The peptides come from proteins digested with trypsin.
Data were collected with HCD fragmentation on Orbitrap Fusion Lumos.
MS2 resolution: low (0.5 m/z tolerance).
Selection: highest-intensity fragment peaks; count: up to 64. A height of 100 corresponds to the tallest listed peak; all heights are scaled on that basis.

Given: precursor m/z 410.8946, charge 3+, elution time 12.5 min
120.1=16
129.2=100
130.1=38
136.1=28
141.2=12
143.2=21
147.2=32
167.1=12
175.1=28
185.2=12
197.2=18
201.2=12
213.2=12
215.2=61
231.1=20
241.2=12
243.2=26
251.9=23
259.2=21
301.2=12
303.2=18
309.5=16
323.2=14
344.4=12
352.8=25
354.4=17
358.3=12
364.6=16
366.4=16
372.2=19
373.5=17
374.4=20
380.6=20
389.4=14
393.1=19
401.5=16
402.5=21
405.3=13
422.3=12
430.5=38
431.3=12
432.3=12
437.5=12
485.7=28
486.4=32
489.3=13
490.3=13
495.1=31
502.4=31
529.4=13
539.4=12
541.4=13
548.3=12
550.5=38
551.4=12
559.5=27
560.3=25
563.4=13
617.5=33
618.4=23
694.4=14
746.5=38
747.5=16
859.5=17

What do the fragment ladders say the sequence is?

Precursor record: m/z 410.8946 | charge 3+ | neutral mass 1229.662 Da.

From the C-terminus, the y series, with water plus one proton (19.018) as its origin:
y1 147.2: +128.2 = K/Q
y2 303.2: +156.0 = R
y4 502.4: +199.2 = possibly A + K/Q
y5 617.5: +115.1 = D
y6 746.5: +129.0 = E
y7 859.5: +113.0 = L/I
Step from the last y ion to MH+: 371.2 = an unassigned stretch

b series from the N-terminal end, starting value H+ (1.007):
b2 243.2: +242.2 = possibly E + L/I, or K/Q + N
b3 372.2: +129.0 = E

From these steps alone: {242.2}ELED{199.2}R(K/Q). Mass does not tell L from I, so L stands for either.

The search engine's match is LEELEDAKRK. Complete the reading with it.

LE accounts for the 242.2 gap (calc. 242.127).
AK accounts for the 199.2 gap (calc. 199.132).
Peptide mass: 1229.662 Da (calculated).

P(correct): 99%
Marked peaks: 129.2 (y1-18), 215.2 (a2), 430.5 (y7^2), 550.5 (y9-18^2), 746.5 (y6), 617.5 (y5), 147.2 (y1), 502.4 (y4), 495.1 (y8^2), 559.5 (y9^2), 243.2 (b2), 251.9 (y4^2), 372.2 (b3), 303.2 (y2), 859.5 (y7), 747.5 (y6 isotope), 309.5 (y5^2)